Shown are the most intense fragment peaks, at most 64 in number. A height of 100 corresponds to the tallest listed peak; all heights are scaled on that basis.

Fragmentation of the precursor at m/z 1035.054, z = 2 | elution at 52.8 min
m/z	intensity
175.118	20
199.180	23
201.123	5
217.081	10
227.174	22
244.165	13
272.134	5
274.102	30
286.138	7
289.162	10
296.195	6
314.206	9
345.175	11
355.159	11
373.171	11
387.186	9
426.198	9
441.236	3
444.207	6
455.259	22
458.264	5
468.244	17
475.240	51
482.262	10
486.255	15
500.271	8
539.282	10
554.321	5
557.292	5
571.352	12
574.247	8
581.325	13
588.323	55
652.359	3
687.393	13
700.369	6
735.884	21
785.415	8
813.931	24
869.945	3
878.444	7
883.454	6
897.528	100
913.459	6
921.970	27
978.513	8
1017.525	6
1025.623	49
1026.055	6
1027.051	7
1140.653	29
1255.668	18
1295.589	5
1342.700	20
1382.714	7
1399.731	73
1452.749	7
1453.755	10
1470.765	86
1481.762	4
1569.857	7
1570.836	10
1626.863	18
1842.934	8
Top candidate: LLSEGVAGSDDKPLVIWNR
Match confidence: 0.99
Runners-up: n/a
Mods: none | Formula: C92H149N25O29 | Monoisotopic mass: 2068.0953 Da | Explained intensity: 82% | Cleavages seen: 17 of 18 | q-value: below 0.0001 | Protein match: 6-phosphogluconate dehydrogenase NADP-binding domain-containing protein (PTTT1_LOCUS2294, A0A8J9X0U6) | Residues: 20-38 | Stretches of unproven order: P13-L14
Annotation: {"y1": 175.118, "a2": 199.180, "internal LS": 201.123, "internal SE": 217.081, "b2": 227.174, "y2-NH3": 272.134, "internal SEG": 274.102, "internal EGV": 286.138, "y2": 289.162, "b3-H2O": 296.195, "b3": 314.206, "internal SEGV": 373.171, "internal LSEG": 387.186, "y3": 475.240, "b5-H2O": 482.262, "b5": 500.271, "b6-H2O": 581.325, "y4": 588.323, "b7-H2O": 652.359, "y5": 687.393, "y12(2+)": 700.369, "y13(2+)": 735.884, "y14(2+)": 785.415, "y15(2+)": 813.931, "y16-NH3(2+)": 869.945, "y16(2+)": 878.444, "y7": 897.528, "y17-NH3(2+)": 913.459, "y17(2+)": 921.970, "y18(2+)": 978.513, "y8": 1025.623, "p-H2O(2+)": 1026.055, "y9": 1140.653, "y10": 1255.668, "y11": 1342.700, "b14": 1382.714, "y12": 1399.731, "y13-H2O": 1452.749, "y13-NH3": 1453.755, "y13": 1470.765, "b15": 1481.762, "y14": 1569.857, "y15": 1626.863, "y17": 1842.934}

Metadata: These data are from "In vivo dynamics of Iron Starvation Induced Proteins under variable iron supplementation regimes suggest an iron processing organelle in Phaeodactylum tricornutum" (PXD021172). Sample from Phaeodactylum tricornutum. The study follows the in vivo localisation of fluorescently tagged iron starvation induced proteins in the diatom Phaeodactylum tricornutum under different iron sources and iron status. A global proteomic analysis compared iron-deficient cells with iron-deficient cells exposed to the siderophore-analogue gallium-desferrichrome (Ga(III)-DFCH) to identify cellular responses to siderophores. Experimental condition: material: cells. The proteins underwent trypsin digestion. The peptides were measured on Q Exactive Plus.